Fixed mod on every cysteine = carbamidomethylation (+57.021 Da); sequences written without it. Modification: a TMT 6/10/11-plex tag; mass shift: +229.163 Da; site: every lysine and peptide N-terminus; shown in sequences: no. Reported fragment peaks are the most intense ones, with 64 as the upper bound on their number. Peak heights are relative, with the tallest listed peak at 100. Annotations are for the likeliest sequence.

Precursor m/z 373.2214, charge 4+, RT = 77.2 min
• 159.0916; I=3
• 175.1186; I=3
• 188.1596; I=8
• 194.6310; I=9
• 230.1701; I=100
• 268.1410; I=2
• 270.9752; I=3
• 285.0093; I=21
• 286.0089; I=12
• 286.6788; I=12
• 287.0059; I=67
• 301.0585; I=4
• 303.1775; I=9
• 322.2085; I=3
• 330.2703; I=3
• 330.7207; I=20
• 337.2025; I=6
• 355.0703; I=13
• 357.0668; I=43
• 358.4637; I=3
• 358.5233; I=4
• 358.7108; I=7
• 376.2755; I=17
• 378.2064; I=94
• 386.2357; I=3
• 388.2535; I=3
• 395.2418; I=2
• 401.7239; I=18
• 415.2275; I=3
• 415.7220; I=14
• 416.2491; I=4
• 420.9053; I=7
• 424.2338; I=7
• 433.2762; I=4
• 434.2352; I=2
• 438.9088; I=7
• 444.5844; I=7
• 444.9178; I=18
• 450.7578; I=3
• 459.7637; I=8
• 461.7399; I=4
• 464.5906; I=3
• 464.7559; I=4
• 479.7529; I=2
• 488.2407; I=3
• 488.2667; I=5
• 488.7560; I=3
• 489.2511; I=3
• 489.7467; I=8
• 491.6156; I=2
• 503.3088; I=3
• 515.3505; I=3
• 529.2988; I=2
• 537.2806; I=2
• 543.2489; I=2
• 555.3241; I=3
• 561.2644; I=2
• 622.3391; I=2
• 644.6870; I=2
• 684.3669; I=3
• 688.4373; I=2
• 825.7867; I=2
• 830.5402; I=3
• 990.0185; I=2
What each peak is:
376.2755  y1 +K
330.7207  y3++ +QR
395.2418  y4++ +E
459.7637  y5++ +E
416.2491  b1 +W
286.6788  b2++ +R
415.7220  b4++ +EE
479.7529  b5++ +Q
515.3505  y2-NH3
322.2085  y3-NH3++
386.2357  y4-H2O++
450.7578  y5-H2O++
529.2988  y6-NH3++
555.3241  b2-NH3
684.3669  b3-NH3
388.2535  a1
159.0916  immonium W
230.1701  cleaved tag
Putative peptide: WREEQRK 99%
Modifications: only the fixed ones
Explained intensity: 32%
Measured neutral mass: 1488.856 Da
Order not shown by the fragments: none

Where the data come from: organism=Homo sapiens. Conditions of this sample: material: lung tissue; clinical group: never-smoker lung adenocarcinoma without EGFR or ALK alteration; extract: tryptic peptides, high-pH reversed-phase fraction, global proteome; fraction: 23. enzyme=trypsin. Run on Q Exactive, fragmented with HCD.